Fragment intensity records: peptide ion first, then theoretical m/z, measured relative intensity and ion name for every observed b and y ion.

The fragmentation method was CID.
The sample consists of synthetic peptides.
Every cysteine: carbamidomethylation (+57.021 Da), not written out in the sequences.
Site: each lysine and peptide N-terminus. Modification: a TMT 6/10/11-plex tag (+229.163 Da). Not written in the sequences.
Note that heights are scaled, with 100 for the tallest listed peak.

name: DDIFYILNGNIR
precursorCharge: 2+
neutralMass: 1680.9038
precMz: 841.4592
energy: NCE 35
* 460.224 100 [b2]
* 1109.610 82 [y9]
* 1222.694 81 [y10]
* 883.440 53 [b5]
* 996.524 47 [b6]
* 1223.651 46 [b8]
* 573.310 45 [y5]
* 962.542 42 [y8]
* 720.377 39 [b4]
* 799.478 27 [y7]
* 686.394 26 [y6]
* 1337.721 26 [y11]
* 345.197 20 [b1]
* 459.267 14 [y4]
* 1507.799 11 [b11]
* 1394.715 8 [b10]
* 669.364 4 [y11(2+)]
* 343.701 3 [y6(2+)]
* 1280.672 3 [b9]
* 288.203 2 [y2]
* 400.243 2 [y7(2+)]
* 611.851 2 [y10(2+)]
* 402.246 1 [y3]
* 555.308 1 [y9(2+)]

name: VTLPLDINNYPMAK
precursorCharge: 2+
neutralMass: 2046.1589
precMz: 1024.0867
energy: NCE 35
* 675.406 100 [y4]
* 868.534 100 [b6]
* 1504.803 100 [y11]
* 1179.639 80 [y8]
* 543.370 62 [b3]
* 1372.767 38 [b10]
* 430.286 34 [b2]
* 838.469 26 [y5]
* 1066.555 25 [y7]
* 981.618 23 [b7]
* 1209.704 19 [b9]
* 376.276 18 [y1]
* 1718.935 18 [y13]
* 952.512 17 [y6]
* 1294.666 17 [y9]
* 329.239 16 [b1]
* 753.507 16 [b5]
* 447.313 12 [y2]
* 1095.661 9 [b8]
* 1617.887 8 [y12]
* 1671.898 8 [b13]
* 752.905 7 [y11(2+)]
* 1600.861 6 [b12]
* 578.353 5 [y3]
* 809.447 4 [y12(2+)]
* 1407.750 4 [y10]
* 640.423 3 [b4]
* 859.971 2 [y13(2+)]
* 1469.820 2 [b11]

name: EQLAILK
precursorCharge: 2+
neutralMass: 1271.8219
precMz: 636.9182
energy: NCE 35
* 673.481 100 [y4]
* 489.360 93 [y2]
* 671.393 90 [b4]
* 376.276 86 [y1]
* 784.477 79 [b5]
* 487.271 77 [b2]
* 600.355 66 [b3]
* 897.561 66 [b6]
* 602.444 65 [y3]
* 786.565 62 [y5]
* 359.213 54 [b1]
* 914.624 39 [y6]

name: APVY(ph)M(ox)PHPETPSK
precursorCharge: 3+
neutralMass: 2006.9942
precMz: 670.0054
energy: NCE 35
* 887.504 100 [y6]
* 560.361 47 [y3]
* 561.256 43 [b7(2+)]
* 854.404 39 [y12(2+)]
* 301.207 20 [b1]
* 661.408 18 [y4]
* 634.829 16 [y9(2+)]
* 1121.615 11 [y8]
* 376.276 6 [y1]
* 740.358 6 [b4]
* 497.328 5 [b3]
* 790.451 5 [y5]
* 463.308 4 [y2]
* 805.878 4 [y11(2+)]
* 609.783 3 [b8(2+)]
* 724.828 3 [b10(2+)]
* 773.354 3 [b11(2+)]
* 331.208 2 [y4(2+)]
* 512.785 2 [y7(2+)]
* 280.684 1 [y3(2+)]
* 674.304 1 [b9(2+)]
* 756.344 1 [y10(2+)]
* 816.870 1 [b12(2+)]

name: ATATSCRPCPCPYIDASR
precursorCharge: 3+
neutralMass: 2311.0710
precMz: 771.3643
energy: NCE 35
* 990.452 100 [b15(2+)]
* 1078.499 41 [y9]
* 333.188 24 [y3]
* 1006.443 19 [y17(2+)]
* 746.345 14 [y12(2+)]
* 1335.582 13 [y11]
* 876.397 12 [b13(2+)]
* 821.402 10 [b6]
* 489.255 9 [b7(2+)]
* 1025.971 9 [b16(2+)]
* 932.939 8 [b14(2+)]
* 1069.487 8 [b17(2+)]
* 955.919 6 [y16(2+)]
* 574.340 5 [b4]
* 724.362 5 [y6]
* 402.255 4 [b2]
* 473.292 4 [b3]
* 617.797 4 [b9(2+)]
* 619.768 4 [y10(2+)]
* 661.372 4 [b5]
* 666.324 4 [b10(2+)]
* 668.295 4 [y11(2+)]
* 869.877 4 [y14(2+)]
* 920.400 4 [y15(2+)]
* 977.504 4 [b7]
* 981.446 4 [y8]
* 301.207 3 [b1]
* 539.753 3 [y9(2+)]
* 262.151 2 [y2]
* 448.215 2 [y4]
* 561.299 2 [y5]
* 794.865 2 [b12(2+)]
* 491.227 1 [y8(2+)]
* 537.782 1 [b8(2+)]
* 826.361 1 [y13(2+)]
* 1234.587 1 [b9]